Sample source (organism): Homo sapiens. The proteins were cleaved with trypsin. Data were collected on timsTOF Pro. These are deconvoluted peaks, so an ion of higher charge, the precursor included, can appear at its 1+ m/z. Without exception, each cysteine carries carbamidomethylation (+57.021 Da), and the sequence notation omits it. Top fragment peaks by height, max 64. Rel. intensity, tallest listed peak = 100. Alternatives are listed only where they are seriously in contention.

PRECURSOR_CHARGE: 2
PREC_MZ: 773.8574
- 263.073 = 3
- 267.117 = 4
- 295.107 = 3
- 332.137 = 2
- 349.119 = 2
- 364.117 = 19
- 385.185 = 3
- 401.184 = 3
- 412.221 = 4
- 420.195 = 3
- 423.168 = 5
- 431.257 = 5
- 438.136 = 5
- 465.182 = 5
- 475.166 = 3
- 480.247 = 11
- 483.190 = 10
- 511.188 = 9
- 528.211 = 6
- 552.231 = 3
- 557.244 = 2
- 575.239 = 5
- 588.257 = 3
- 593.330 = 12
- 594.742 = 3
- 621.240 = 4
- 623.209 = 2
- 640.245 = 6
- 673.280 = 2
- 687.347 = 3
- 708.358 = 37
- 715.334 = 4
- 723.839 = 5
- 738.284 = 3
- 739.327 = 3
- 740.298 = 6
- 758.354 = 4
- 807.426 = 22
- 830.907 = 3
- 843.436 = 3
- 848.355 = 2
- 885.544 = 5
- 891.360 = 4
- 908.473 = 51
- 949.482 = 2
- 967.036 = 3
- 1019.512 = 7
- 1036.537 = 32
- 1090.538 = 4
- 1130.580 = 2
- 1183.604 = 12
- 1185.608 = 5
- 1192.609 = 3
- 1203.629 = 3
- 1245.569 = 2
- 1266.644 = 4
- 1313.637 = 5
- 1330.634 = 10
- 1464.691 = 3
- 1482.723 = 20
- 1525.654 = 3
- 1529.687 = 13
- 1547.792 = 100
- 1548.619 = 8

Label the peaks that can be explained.
364.117 -> b3 | 423.168 -> internal M(+15.99)FQ | 480.247 -> y4 | 483.190 -> a4 | 511.188 -> b4 | 593.330 -> y5 | 621.240 -> b5-H2O | 708.358 -> y6 | 740.298 -> b6 | 807.426 -> y7 | 908.473 -> y8 | 1019.512 -> y9-NH3 | 1036.537 -> y9 | 1183.604 -> y10 | 1266.644 -> y11-CH4SO | 1330.634 -> y11

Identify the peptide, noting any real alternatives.
TDM(+15.99)FQTVDLFEGK (99%)

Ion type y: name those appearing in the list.
y4, y5, y6, y7, y8, y9, y10 and y11.

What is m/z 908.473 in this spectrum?
The ion y8 gives the peak at m/z 908.473; it corresponds to the last 8 residues (TVDLFEGK), charge 1+.

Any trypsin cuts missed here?
The peptide contains none.

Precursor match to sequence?
Error -1.2 ppm vs. calculated m/z 773.8583.